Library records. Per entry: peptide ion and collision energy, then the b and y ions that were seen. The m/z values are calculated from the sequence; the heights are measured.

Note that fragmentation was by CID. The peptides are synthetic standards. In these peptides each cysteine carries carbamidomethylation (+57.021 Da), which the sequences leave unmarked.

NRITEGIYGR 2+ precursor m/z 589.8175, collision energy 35
175.12(0.06) <y1>,232.14(0.03) <y2>,271.15(0.19) <b2>,347.68(0.19) <y6(2+)>,384.24(0.06) <b3>,
392.72(0.01) <b7(2+)>,395.20(0.17) <y3>,398.20(0.03) <y7(2+)>,454.75(0.01) <y8(2+)>,474.25(0.06) <b8(2+)>,
485.28(0.10) <b4>,502.76(0.07) <b9(2+)>,508.29(0.13) <y4>,532.80(0.21) <y9(2+)>,565.31(1.00) <y5>,
614.33(0.51) <b5>,671.35(0.11) <b6>,694.35(0.21) <y6>,784.43(0.51) <b7>,795.40(0.69) <y7>,
908.48(0.74) <y8>,947.49(0.29) <b8>,1004.52(0.24) <b9>

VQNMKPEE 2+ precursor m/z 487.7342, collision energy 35
148.06(0.02) <y1>,228.13(0.33) <b2>,342.18(0.07) <b3>,374.16(0.20) <y3>,414.21(0.03) <b7(2+)>,
438.20(0.15) <y7(2+)>,473.22(0.10) <b4>,502.25(0.11) <y4>,601.31(0.05) <b5>,633.29(0.12) <y5>,
747.33(1.00) <y6>,827.41(0.09) <b7>,875.39(0.02) <y7>

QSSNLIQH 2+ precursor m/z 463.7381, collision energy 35
156.08(0.15) <y1>,216.10(0.06) <b2>,284.14(0.40) <y2>,303.13(0.04) <b3>,312.68(0.02) <y5(2+)>,
356.19(0.10) <y6(2+)>,397.22(1.00) <y3>,399.71(0.25) <y7(2+)>,417.17(0.04) <b4>,510.30(0.21) <y4>,
530.26(0.04) <b5>,624.35(0.08) <y5>,643.34(0.04) <b6>,711.38(0.12) <y6>,771.40(0.04) <b7>,
798.41(0.04) <y7>

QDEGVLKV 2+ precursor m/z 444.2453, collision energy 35
229.67(0.06) <y4(2+)>,244.09(0.07) <b2>,246.18(0.56) <y2>,322.70(0.03) <y6(2+)>,359.27(1.00) <y3>,
373.14(0.07) <b3>,385.71(0.24) <b7(2+)>,430.16(0.03) <b4>,458.33(0.07) <y4>,515.36(0.26) <y5>,
529.23(0.08) <b5>,642.31(0.21) <b6>,644.40(0.16) <y6>,759.42(0.04) <y7>,770.40(0.11) <b7>

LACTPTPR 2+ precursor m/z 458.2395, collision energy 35
185.13(0.17) <b2>,235.64(0.01) <y4(2+)>,272.17(0.06) <y2>,345.16(0.29) <b3>,366.18(1.00) <y6(2+)>,
373.22(0.03) <y3>,401.70(0.04) <y7(2+)>,446.21(0.21) <b4>,470.27(0.79) <y4>,571.32(0.48) <y5>,
644.31(0.03) <b6>,731.35(0.56) <y6>,802.39(0.07) <y7>

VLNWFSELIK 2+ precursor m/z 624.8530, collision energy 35
213.16(0.14) <b2>,260.20(0.03) <y2>,327.20(0.14) <b3>,373.28(0.04) <y3>,461.76(0.01) <y7(2+)>,
502.32(0.09) <y4>,513.28(0.16) <b4>,518.78(0.40) <y8(2+)>,575.32(0.10) <y9(2+)>,589.36(0.28) <y5>,
660.35(0.09) <b5>,736.42(0.70) <y6>,747.38(0.03) <b6>,876.43(0.02) <b7>,922.50(0.38) <y7>,
989.51(0.06) <b8>,1036.55(1.00) <y8>,1102.59(0.20) <b9>,1149.63(0.03) <y9>

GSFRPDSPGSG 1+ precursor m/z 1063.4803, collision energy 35
448.23(0.07) <b4>,616.26(0.03) <y7>,660.31(1.00) <b6>,747.34(0.14) <b7>,901.42(0.02) <b9>,
919.43(0.03) <y9>,988.45(0.04) <b10>,1006.46(0.02) <y10>

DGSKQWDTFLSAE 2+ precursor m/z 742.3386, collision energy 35
219.10(0.07) <y2>,260.09(0.01) <b3>,306.13(0.25) <y3>,388.18(0.04) <b4>,419.21(0.33) <y4>,
516.24(0.12) <b5>,533.24(0.09) <b9(2+)>,566.28(0.27) <y5>,589.78(0.39) <b10(2+)>,612.80(0.12) <y10(2+)>,
633.29(0.54) <b11(2+)>,656.31(0.12) <y11(2+)>,667.33(0.30) <y6>,668.81(0.52) <b12(2+)>,684.83(0.76) <y12(2+)>,
702.32(0.36) <b6>,782.36(0.16) <y7>,817.35(0.28) <b7>,918.40(0.37) <b8>,968.44(0.10) <y8>,
1065.46(0.46) <b9>,1096.49(0.04) <y9>,1178.55(1.00) <b10>,1224.59(0.03) <y10>,1265.58(0.28) <b11>,
1336.62(0.03) <b12>,1368.64(0.01) <y12>